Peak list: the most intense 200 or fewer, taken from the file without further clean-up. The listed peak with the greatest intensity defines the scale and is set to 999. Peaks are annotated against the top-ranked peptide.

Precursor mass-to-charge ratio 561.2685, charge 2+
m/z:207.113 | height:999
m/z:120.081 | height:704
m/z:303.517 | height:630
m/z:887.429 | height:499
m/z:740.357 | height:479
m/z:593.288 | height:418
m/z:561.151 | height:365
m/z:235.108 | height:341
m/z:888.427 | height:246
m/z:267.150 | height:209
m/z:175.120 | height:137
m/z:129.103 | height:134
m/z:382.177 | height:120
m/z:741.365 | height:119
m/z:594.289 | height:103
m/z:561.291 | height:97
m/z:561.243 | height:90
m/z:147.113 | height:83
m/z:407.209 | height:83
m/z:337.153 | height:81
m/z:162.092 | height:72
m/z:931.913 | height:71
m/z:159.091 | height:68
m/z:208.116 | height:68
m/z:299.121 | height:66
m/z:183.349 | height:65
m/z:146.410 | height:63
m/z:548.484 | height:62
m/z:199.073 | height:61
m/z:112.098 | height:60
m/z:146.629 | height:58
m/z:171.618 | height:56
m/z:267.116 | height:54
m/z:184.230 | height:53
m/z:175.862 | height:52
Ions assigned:
175.120 → y1 +R
407.209 → y3 +MT
593.288 → y4 +W
740.357 → y5 +F
887.429 → y6 +F
235.108 → b2 +SF
382.177 → b3 +F
207.113 → a2
120.081 → imm F
159.091 → imm W
208.116 → a2 M+1
594.289 → y4 M+1
741.365 → y5 M+1
888.427 → y6 M+1
Proposed sequence: SFFFWMTR, 0.98
Calculated monoisotopic mass: 1120.5164 Da
Precursor error: +5.4 ppm
Order not fixed by the main ion series: S1-F2, M6-T7

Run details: Source organism: Cohnella sp. The sample: strain: 56 VKM B-36720; genome: JAZDQE000000000; material: culture supernatant (secretome); extract: in-gel tryptic digest. Peptides were generated by digestion with trypsin. The spectra come from Q Exactive HF, and fragmentation was by HCD.